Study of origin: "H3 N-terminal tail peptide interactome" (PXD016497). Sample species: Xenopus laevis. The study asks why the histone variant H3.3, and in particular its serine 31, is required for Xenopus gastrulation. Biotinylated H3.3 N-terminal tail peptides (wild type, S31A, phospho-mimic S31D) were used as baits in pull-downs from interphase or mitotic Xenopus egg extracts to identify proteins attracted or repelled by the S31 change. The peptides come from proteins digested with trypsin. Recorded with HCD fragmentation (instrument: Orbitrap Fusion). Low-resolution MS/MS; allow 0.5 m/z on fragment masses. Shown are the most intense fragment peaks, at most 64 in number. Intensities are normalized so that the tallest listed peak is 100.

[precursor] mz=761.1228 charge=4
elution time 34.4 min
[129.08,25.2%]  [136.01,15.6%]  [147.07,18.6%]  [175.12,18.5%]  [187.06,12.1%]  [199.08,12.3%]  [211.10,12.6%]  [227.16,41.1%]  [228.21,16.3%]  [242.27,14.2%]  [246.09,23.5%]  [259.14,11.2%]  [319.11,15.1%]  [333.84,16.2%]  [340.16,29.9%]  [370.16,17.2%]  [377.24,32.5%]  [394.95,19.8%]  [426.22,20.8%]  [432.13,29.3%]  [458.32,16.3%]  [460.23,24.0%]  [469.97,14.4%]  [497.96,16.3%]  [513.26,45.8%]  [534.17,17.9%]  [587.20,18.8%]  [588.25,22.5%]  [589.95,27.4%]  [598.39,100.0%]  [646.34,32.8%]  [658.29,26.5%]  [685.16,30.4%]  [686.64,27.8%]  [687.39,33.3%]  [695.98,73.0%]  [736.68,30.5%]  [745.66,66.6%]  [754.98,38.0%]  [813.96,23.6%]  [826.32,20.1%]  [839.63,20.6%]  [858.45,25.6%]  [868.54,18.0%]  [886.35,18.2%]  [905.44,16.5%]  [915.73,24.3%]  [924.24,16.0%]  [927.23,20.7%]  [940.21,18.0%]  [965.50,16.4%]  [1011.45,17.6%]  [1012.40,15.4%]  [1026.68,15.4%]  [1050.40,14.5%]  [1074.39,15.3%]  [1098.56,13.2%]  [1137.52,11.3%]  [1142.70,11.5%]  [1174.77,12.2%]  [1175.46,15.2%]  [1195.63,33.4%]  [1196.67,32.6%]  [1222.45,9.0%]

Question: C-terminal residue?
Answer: Lysine [K].

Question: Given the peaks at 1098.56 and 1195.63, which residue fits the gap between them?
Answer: Observed difference: 97.07. Matching residue: proline (P). Residue mass: 97.05.

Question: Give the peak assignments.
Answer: y1 at 147.07, y3 at 319.11, y5 at 513.26, y8 at 826.32, y10 at 1011.45, y11 at 1098.56, y12 at 1195.63, y12++ at 598.39, y22+++ at 745.66, b5++ at 340.16, b10 at 1222.45, b16++ at 924.24, y1-H2O at 129.08, y2-NH3 at 187.06, b3-H2O at 377.24, b7-NH3 at 905.44, b15-H2O++ at 858.45

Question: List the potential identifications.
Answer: QEHQRENGQDVSVPELPSGQTVIGHDGK
Confidence: 99%

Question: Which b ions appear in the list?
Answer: b5, b10 and b16.